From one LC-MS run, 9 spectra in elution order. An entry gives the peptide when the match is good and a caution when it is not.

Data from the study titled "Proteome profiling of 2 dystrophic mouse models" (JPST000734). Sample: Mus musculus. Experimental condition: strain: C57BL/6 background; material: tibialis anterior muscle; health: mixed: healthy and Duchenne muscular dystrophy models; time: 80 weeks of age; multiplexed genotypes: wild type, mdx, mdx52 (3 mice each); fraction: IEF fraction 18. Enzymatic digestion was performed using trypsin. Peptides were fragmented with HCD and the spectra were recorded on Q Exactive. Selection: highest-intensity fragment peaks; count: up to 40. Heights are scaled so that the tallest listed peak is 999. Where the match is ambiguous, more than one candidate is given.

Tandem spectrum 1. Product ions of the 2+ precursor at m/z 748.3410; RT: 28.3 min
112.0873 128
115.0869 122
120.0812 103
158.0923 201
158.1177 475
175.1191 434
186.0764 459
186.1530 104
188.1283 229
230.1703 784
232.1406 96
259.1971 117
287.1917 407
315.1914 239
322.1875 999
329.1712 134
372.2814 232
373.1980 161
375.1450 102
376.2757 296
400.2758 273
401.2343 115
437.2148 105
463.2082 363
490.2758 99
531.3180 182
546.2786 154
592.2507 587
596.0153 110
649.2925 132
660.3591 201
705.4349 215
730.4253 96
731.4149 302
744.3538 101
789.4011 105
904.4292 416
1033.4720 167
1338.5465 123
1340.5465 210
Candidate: no confident match

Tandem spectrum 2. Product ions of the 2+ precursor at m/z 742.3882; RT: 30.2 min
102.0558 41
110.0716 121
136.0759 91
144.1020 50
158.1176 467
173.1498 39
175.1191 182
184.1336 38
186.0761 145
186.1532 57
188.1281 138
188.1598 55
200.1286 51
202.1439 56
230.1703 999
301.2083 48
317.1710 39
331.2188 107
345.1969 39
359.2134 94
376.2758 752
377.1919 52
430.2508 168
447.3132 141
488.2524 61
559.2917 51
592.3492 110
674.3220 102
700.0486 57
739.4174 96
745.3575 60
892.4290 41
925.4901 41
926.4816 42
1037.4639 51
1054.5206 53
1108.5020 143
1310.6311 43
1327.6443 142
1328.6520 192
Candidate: [TMT6plex]-EAEGEYEAK[TMT6plex] - 0.75
Ion assignments: y1 = 376.2758, y2 = 447.3132, y4 = 739.4174, y6 = 925.4901, y7 = 1054.5206, b1 = 359.2134, b2 = 430.2508, b3 = 559.2917, b5 = 745.3575, b7 = 1037.4639, b8 = 1108.5020, a1 = 331.2188, immonium E = 102.0558, immonium Y = 136.0759, whole tag = 230.1703

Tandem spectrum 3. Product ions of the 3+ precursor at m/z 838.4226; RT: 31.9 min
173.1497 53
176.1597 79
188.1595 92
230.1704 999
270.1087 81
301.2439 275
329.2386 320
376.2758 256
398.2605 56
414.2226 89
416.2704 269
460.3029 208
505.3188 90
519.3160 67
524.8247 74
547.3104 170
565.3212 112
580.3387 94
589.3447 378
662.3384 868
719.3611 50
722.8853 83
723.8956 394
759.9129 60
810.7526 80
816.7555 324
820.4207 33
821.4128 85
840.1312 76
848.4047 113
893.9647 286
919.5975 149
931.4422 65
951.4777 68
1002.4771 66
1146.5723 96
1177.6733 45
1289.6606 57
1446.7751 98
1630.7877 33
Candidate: [TMT6plex]-VSMN[Deamidated]GEM[Oxidation]APGDEEGK[TMT6plex]EK[TMT6plex] via the M+1 peak - 0.90
Ion assignments: y1 = 376.2758, y2 = 505.3188, y4 = 919.5975, y4^2+ = 460.3029, y5^2+ = 524.8247, y6 = 1177.6733, y6^2+ = 589.3447, y9 = 1446.7751, y9^2+ = 723.8956, b1 = 329.2386, b2 = 416.2704, b3 = 547.3104, b4 = 662.3384, b5 = 719.3611, b6 = 848.4047, y6-18^2+ = 580.3387, b2-18 = 398.2605, b7-64 = 931.4422, b8-64 = 1002.4771, a1 = 301.2439, a3 = 519.3160, parent-64^3+ = 816.7555, PGD internal = 270.1087, whole tag = 230.1704

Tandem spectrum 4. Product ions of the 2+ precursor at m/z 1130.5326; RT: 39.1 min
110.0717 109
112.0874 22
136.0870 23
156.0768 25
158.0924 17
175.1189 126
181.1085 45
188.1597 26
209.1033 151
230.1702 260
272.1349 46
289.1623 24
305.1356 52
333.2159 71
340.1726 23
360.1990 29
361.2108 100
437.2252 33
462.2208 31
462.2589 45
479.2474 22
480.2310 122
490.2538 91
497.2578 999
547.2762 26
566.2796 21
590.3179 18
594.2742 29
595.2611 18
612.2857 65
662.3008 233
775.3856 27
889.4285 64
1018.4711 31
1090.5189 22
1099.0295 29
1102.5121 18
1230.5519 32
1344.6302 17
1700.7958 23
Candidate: [TMT6plex]-MEGDLNEM[Oxidation]EIQLN[Deamidated]HANR - 0.99
Ion assignments: y1 = 175.1189, y2 = 289.1623, y3 = 360.1990, y4 = 497.2578, y5 = 612.2857, b1 = 361.2108, b2 = 490.2538, b3 = 547.2762, b4 = 662.3008, b5 = 775.3856, b6 = 889.4285, b7 = 1018.4711, y1-17 = 158.0924, y2-17 = 272.1349, y4-18 = 479.2474, y4-17 = 480.2310, y5-17 = 595.2611, b9-64 = 1230.5519, a1 = 333.2159, a2 = 462.2589, HA-28 internal = 181.1085, HA internal = 209.1033, immonium H = 110.0717, immonium R-17 = 112.0874, whole tag = 230.1702

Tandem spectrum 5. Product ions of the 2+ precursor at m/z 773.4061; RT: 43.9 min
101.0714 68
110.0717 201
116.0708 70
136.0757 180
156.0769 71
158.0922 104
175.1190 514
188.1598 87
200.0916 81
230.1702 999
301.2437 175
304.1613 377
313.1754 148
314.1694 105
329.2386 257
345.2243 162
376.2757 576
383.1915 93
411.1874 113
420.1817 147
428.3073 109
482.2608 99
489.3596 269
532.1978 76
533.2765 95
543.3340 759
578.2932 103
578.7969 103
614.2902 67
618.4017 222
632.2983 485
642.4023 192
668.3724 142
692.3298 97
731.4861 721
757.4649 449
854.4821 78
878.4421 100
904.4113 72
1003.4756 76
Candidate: [TMT6plex]-VVDVPDPPEAVR + an aluminium ion in place of three protons (+23.958 Da) (site open) - 0.90
Ion assignments: y1 = 175.1190, y3 = 345.2243, y6 = 668.3724, y8 = 904.4113, y9 = 1003.4756, b1 = 329.2386, b2 = 428.3073, b3 = 543.3340, b4 = 642.4023, b6 = 878.4421, y1-17 = 158.0922, a1 = 301.2437, VDV internal = 314.1694, whole tag = 230.1702

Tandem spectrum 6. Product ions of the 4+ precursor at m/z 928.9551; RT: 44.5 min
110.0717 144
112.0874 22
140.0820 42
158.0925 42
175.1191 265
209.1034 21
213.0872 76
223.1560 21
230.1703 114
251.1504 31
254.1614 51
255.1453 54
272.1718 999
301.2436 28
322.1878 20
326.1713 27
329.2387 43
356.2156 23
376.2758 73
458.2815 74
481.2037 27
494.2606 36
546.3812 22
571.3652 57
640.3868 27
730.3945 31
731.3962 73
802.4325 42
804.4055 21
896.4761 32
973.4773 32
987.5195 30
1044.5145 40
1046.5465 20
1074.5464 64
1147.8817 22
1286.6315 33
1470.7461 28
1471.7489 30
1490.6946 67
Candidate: [TMT6plex]-VELC[Carbamidomethyl]AQGSPDLAHLDDGPYEAGGEK[TMT6plex]EQDPR via the M+1 peak - 0.85
Ion assignments: y1 = 175.1191, y2 = 272.1718, b1 = 329.2387, b2 = 458.2815, b3 = 571.3652, b4 = 731.3962, b5 = 802.4325, b7 = 987.5195, b8 = 1074.5464, b10 = 1286.6315, b12 = 1470.7461, b13^2+ = 804.4055, y1-17 = 158.0925, y2-18 = 254.1614, y2-17 = 255.1453, a1 = 301.2436, a8 = 1046.5465, AH internal = 209.1034, PD internal = 213.0872, HL-28 internal = 223.1560, HL internal = 251.1504, LAH internal = 322.1878, PDL internal = 326.1713, HLDD internal = 481.2037, K[TMT6plex]EQD internal = 730.3945, immonium H = 110.0717, immonium R-17 = 112.0874, whole tag = 230.1703, b12 13C = 1471.7489

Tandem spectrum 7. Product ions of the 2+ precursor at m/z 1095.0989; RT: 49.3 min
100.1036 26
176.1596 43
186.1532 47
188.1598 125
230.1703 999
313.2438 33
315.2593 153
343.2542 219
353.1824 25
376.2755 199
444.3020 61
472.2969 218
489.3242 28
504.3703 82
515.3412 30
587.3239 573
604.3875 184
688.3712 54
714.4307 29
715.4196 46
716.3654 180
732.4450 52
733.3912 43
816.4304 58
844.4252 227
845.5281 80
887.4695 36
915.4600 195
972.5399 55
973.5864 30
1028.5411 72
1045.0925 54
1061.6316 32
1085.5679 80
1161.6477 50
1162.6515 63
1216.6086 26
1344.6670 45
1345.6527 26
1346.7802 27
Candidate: [TMT6plex]-IEDEQALGMQLQK[Succinyl]K[TMT6plex] - 0.90
Ion assignments: y1 = 376.2755, y2 = 604.3875, y3 = 732.4450, y4 = 845.5281, y5 = 973.5864, y7 = 1161.6477, b1 = 343.2542, b2 = 472.2969, b3 = 587.3239, b4 = 716.3654, b5 = 844.4252, b6 = 915.4600, b7 = 1028.5411, b8 = 1085.5679, b9 = 1216.6086, b10 = 1344.6670, y3-18 = 714.4307, y3-17 = 715.4196, a1 = 315.2593, a2 = 444.3020, a4 = 688.3712, a5 = 816.4304, a6 = 887.4695, whole tag = 230.1703, y7 13C = 1162.6515

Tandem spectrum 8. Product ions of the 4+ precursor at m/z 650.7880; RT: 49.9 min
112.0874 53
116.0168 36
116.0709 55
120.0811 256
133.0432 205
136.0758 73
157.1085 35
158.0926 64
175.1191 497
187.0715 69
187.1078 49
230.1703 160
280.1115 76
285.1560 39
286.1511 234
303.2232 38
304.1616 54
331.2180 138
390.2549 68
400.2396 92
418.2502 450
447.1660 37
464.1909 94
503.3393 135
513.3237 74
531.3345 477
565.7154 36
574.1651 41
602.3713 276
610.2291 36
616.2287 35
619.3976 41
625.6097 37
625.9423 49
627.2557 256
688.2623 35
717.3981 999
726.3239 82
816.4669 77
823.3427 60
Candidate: [TMT6plex]-TSLADVC[Carbamidomethyl]FVEEQNNVYC[Carbamidomethyl]ER with a calcium ion in place of two protons (+37.947 Da) (unlocalised) - 0.90
Ion assignments: y1 = 175.1191, y2 = 304.1616, y3 = 464.1909, y4 = 627.2557, y5 = 726.3239, b1 = 331.2180, b2 = 418.2502, b3 = 531.3345, b4 = 602.3713, b5 = 717.3981, b6 = 816.4669, y1-18 = 157.1085, y1-17 = 158.0926, y2-18 = 286.1511, y3-17 = 447.1660, y4-17 = 610.2291, y6-17 = 823.3427, y9-18^2+ = 616.2287, b2-18 = 400.2396, b3-18 = 513.3237, a1 = 303.2232, a2 = 390.2549, a3 = 503.3393, AD internal = 187.0715, immonium R-17 = 112.0874, immonium F = 120.0811, immonium C(cam) = 133.0432, immonium Y = 136.0758, whole tag = 230.1703

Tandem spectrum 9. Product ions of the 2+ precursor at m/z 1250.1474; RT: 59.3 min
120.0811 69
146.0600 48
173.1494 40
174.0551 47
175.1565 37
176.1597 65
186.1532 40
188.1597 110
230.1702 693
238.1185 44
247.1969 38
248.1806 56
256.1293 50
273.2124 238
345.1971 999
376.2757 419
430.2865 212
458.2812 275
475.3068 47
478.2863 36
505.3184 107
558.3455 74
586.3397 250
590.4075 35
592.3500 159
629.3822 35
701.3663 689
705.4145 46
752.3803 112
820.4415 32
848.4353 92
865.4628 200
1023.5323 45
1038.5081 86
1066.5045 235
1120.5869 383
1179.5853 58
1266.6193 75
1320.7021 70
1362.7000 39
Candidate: [TMT6plex]-DIQDFW[Dioxidation]ISLPGTLC[Carbamidomethyl]SEK[TMT6plex] - 0.90
Ion assignments: y1 = 376.2757, y2 = 505.3184, y3 = 592.3500, y4 = 752.3803, y5 = 865.4628, y7 = 1023.5323, y8 = 1120.5869, y10 = 1320.7021, b1 = 345.1971, b2 = 458.2812, b3 = 586.3397, b4 = 701.3663, b5 = 848.4353, b6 = 1066.5045, b7 = 1179.5853, b8 = 1266.6193, a2 = 430.2865, a3 = 558.3455, a5 = 820.4415, a6 = 1038.5081, PGT-18 internal = 238.1185, PGT internal = 256.1293, immonium F = 120.0811, whole tag = 230.1702